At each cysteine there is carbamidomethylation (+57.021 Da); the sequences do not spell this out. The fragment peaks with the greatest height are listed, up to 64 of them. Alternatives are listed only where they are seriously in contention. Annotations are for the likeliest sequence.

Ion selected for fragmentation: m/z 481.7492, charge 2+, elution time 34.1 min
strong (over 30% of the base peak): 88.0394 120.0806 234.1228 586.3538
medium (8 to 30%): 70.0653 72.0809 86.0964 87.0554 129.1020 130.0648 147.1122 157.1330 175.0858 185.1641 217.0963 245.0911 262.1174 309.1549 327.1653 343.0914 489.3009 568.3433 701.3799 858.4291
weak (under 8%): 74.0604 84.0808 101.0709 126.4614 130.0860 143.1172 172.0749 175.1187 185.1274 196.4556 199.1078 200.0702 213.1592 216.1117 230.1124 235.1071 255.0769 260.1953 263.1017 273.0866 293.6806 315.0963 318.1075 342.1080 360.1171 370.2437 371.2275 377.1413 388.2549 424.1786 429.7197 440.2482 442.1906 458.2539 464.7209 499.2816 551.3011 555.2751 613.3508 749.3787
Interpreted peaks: 147.1122: y1, 260.1953: y2, 388.2549: y3, 489.3009: y4, 586.3538: y5, 293.6806: y5^2, 701.3799: y6, 262.1174: b2, 377.1413: b3, 129.1020: y1-18, 130.0860: y1-17, 370.2437: y3-18, 371.2275: y3-17, 568.3433: y5-18, 245.0911: b2-17, 360.1171: b3-17, 87.0554: a1, 234.1228: a2, 199.1078: PT internal, 230.1124: TQ internal, 235.1071: FD-28 internal, 263.1017: FD internal, 309.1549: PTQ-18 internal, 327.1653: PTQ internal, 440.2482: PTQL internal, 442.1906: DPTQ internal, 70.0653: immonium P, 74.0604: immonium T, 84.0808: immonium K-17, 86.0964: immonium L/I, 88.0394: immonium D, 101.0709: immonium Q, 120.0806: immonium F
Peptide candidates:
  NFDPTQLK: 99%
Chemical formula: C43H67N11O14
Monoisotopic mass: 961.4869 Da
Precursor mass error: -3.2 ppm
Explained intensity: 75%
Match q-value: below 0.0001

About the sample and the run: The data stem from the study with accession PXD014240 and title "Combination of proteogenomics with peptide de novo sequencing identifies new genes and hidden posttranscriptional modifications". Organism of origin: Sordaria macrospora. The enzyme used for digestion was trypsin.